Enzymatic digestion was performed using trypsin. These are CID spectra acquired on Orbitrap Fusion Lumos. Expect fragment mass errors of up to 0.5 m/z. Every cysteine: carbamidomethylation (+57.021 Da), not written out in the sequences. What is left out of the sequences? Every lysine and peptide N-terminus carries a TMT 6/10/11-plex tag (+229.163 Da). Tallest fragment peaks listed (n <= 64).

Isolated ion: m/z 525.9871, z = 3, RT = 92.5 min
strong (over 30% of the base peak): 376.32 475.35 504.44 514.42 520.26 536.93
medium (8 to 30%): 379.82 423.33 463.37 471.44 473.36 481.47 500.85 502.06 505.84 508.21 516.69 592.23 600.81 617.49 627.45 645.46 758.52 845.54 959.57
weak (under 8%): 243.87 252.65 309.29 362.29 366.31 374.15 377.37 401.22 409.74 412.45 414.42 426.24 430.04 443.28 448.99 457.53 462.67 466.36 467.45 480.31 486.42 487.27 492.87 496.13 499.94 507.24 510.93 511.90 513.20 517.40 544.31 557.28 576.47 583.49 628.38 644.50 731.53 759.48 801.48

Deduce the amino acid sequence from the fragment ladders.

Precursor m/z 525.9871, charge 3+, neutral mass 1574.939 Da.

y-ion series, C-terminus onward, starting at 19.018 (water plus a proton):
y1 376.32: +357.30 = K(+229.16)
y2 504.44: +128.12 = Q
y3 617.49: +113.05 = L/I
y4 731.53: +114.04 = N
Remainder from the last y ion to MH+: 844.42 = a gap, not read here

b ladder, read from the N-terminal end, beginning with a proton (1.007):
b ion 517.40: +516.39 = a gap, perhaps M + R, or T + W, after taking off the terminal +229.16
b ion 645.46: +128.06 = Q
b ion 758.52: +113.06 = L/I
b ion 845.54: +87.02 = S
b ion 959.57: +114.03 = N
Beyond the last b ion, up to the whole peptide (MH+, less water): 598.37 = a gap, not read here

That gives {516.39}QLSNLQK; these steps do not settle the rest. Any L could be I.

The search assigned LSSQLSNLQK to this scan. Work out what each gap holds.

- [TMT6plex]-LSS: calculated 516.311, observed 516.39
Peptide mass: 1574.940 Da (calculated).

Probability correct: 0.99
Fragment assignments:
m/z 309.29: y3^2
m/z 366.31: y4^2
m/z 376.32: y1
m/z 377.37: y1 M+1
m/z 379.82: b5^2
m/z 423.33: b6^2
m/z 466.36: y6^2
m/z 471.44: b7-H2O^2
m/z 480.31: b7^2
m/z 486.42: y2-H2O
m/z 504.44: y2
m/z 517.40: b3
m/z 520.26: prec-H2O^3
m/z 536.93: b8^2
m/z 600.81: b9^2
m/z 617.49: y3
m/z 627.45: b4-H2O
m/z 645.46: b4
m/z 731.53: y4
m/z 758.52: b5
m/z 759.48: b5 M+1
m/z 845.54: b6
m/z 959.57: b7